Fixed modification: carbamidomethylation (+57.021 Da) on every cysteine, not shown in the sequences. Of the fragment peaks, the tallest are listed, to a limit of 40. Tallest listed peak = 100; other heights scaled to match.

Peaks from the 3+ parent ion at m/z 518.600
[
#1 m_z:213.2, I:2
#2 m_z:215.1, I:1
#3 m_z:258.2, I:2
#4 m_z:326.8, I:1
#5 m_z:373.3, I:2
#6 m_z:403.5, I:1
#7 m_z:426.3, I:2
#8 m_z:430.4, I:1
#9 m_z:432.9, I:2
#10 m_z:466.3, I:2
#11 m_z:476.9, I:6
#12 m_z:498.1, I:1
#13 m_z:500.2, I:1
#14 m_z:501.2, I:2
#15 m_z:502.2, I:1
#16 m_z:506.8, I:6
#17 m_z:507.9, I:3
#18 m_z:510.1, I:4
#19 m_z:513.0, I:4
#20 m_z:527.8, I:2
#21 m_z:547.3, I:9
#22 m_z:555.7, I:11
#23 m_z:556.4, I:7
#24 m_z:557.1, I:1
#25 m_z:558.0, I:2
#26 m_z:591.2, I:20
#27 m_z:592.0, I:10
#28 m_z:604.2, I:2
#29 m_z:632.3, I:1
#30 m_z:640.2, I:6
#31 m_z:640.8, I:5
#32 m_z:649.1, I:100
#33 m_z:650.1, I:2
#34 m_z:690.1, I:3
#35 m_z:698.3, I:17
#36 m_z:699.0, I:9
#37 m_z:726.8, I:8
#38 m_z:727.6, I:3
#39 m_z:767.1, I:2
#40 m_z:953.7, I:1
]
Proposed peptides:
1. TGVDAGTWNHIINR: firm
PTMs: none
Intensity explained: 63%
Bonds covered: 7 of 13
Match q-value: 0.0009
Organism: Lactiplantibacillus plantarum
Measured neutral mass: 1552.778 Da
Peak annotations:
[
#1 m_z:213.2, I:2, annotation:unassigned
#2 m_z:215.1, I:1, annotation:unassigned
#3 m_z:258.2, I:2, annotation:unassigned
#4 m_z:326.8, I:1, annotation:unassigned
#5 m_z:373.3, I:2, annotation:b4
#6 m_z:403.5, I:1, annotation:unassigned
#7 m_z:426.3, I:2, annotation:b5-H2O
#8 m_z:430.4, I:1, annotation:unassigned
#9 m_z:432.9, I:2, annotation:unassigned
#10 m_z:466.3, I:2, annotation:unassigned
#11 m_z:476.9, I:6, annotation:y7^2
#12 m_z:498.1, I:1, annotation:unassigned
#13 m_z:500.2, I:1, annotation:unassigned
#14 m_z:501.2, I:2, annotation:b6
#15 m_z:502.2, I:1, annotation:unassigned
#16 m_z:506.8, I:6, annotation:unassigned
#17 m_z:507.9, I:3, annotation:unassigned
#18 m_z:510.1, I:4, annotation:unassigned
#19 m_z:513.0, I:4, annotation:unassigned
#20 m_z:527.8, I:2, annotation:unassigned
#21 m_z:547.3, I:9, annotation:unassigned
#22 m_z:555.7, I:11, annotation:y9^2
#23 m_z:556.4, I:7, annotation:unassigned
#24 m_z:557.1, I:1, annotation:unassigned
#25 m_z:558.0, I:2, annotation:unassigned
#26 m_z:591.2, I:20, annotation:y10^2
#27 m_z:592.0, I:10, annotation:unassigned
#28 m_z:604.2, I:2, annotation:unassigned
#29 m_z:632.3, I:1, annotation:unassigned
#30 m_z:640.2, I:6, annotation:unassigned
#31 m_z:640.8, I:5, annotation:unassigned
#32 m_z:649.1, I:100, annotation:y11^2
#33 m_z:650.1, I:2, annotation:unassigned
#34 m_z:690.1, I:3, annotation:unassigned
#35 m_z:698.3, I:17, annotation:y12^2
#36 m_z:699.0, I:9, annotation:unassigned
#37 m_z:726.8, I:8, annotation:y13^2
#38 m_z:727.6, I:3, annotation:unassigned
#39 m_z:767.1, I:2, annotation:unassigned
#40 m_z:953.7, I:1, annotation:unassigned
]

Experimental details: The sample comes from Lactiplantibacillus plantarum WCFS1. The sample: strain: WCFS1; material: culture supernatant proteins; medium: chemically defined medium; extract: TCA precipitation, SDS-PAGE gel slices; genotype: lgt deletion mutant; fraction: gel slice 5. Cleaved with trypsin. For these measurements the instrument was LTQ Orbitrap and fragmentation was done by CID. Expect fragment mass errors of up to 0.5 m/z.